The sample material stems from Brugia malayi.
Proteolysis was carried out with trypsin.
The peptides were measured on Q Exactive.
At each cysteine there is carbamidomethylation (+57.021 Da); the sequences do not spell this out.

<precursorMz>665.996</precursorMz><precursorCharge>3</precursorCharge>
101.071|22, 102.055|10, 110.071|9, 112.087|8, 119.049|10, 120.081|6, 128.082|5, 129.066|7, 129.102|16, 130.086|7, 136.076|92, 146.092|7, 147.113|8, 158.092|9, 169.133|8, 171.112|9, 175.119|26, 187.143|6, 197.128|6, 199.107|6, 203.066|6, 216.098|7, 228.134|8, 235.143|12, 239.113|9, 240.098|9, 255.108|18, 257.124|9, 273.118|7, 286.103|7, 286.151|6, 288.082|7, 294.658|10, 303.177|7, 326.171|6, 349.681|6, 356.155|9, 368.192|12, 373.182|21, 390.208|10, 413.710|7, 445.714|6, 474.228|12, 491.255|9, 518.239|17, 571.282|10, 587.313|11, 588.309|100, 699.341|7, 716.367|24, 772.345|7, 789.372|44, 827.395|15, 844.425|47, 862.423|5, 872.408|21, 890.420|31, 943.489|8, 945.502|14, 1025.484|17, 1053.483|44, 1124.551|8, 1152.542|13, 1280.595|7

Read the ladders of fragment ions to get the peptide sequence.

The neutral mass of the precursor (m/z 665.996, 3+) is 1994.966 Da.

y ions read from the C-terminal end; the starting point is water plus a proton (19.018):
y1 175.119: +156.101 = R
y2 303.177: +128.058 = Q
y3 390.208: +87.031 = S
y4 491.255: +101.047 = T
y5 588.309: +97.054 = P
y6 716.367: +128.058 = Q
y7 844.425: +128.058 = Q
y8 943.489: +99.064 = V
The gap from the last y ion to the whole peptide (MH+) is 1052.48, which corresponds to an open gap

Beginning at a proton (1.007), read the b ions from the N-terminus:
b(n) 373.182: +372.175 = possibly W + W
b(n) 474.228: +101.046 = T
b(n) 587.313: +113.085 = L/I
b(n) 789.372: +202.059 = possibly A + M, or D + S (order not shown)
b(n) 890.420: +101.048 = T
b(n) 1053.483: +163.063 = Y
b(n) 1152.542: +99.059 = V

Reading, N- to C-terminus: [372.175]TL[202.059]TYVQQPTSQR (unresolved stretches are given as masses). I and L are not distinguished.

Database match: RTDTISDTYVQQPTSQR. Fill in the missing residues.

- RTD: calculated 372.176, observed 372.175
- SD: calculated 202.059, observed 202.059
Peptide mass: 1994.966 Da (calculated).

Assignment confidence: secure, 99%
Peak labels:
175.119  y1
303.177  y2
390.208  y3
491.255  y4
588.309  y5
294.658  y5(2+)
716.367  y6
844.425  y7
943.489  y8
373.182  b3
474.228  b4
587.313  b5
789.372  b7
890.420  b8
445.714  b8(2+)
1053.483  b9
1152.542  b10
158.092  y1-NH3
286.151  y2-NH3
571.282  y5-NH3
699.341  y6-NH3
349.681  y6-H2O(2+)
827.395  y7-NH3
413.710  y7-H2O(2+)
356.155  b3-NH3
772.345  b7-NH3
872.408  b8-H2O
518.239  b9-H2O(2+)
862.423  a8
1025.484  a9
1124.551  a10
171.112  int(PT-CO)
199.107  int(PT)
203.066  int(SD)
216.098  int(SQ)
228.134  int(VQ)
257.124  int(QQ)
101.071  imm. Q
112.087  imm. R-NH3
136.076  imm. Y